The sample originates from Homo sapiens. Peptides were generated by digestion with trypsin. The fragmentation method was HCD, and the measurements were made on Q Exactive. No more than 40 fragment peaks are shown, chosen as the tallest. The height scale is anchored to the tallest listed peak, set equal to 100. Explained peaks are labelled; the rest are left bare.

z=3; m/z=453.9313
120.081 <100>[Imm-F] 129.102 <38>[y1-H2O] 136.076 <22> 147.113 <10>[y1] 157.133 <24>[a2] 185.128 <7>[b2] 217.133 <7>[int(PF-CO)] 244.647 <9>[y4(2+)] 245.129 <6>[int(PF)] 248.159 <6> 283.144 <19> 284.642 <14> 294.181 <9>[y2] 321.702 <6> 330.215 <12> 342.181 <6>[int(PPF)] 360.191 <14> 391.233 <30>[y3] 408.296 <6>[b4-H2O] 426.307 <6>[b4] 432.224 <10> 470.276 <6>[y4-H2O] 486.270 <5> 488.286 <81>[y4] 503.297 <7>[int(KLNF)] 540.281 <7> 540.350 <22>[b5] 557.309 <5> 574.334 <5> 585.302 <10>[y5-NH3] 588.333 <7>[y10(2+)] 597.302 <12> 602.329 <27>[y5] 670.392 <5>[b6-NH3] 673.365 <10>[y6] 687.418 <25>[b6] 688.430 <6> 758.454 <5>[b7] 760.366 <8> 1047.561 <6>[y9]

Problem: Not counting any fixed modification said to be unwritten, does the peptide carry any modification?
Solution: Nope.

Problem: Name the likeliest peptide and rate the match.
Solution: ALKLNFANPPFK
Probability correct: 0.99

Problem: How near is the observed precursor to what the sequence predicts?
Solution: Error in ppm: +0.7 (calculated m/z 453.9310).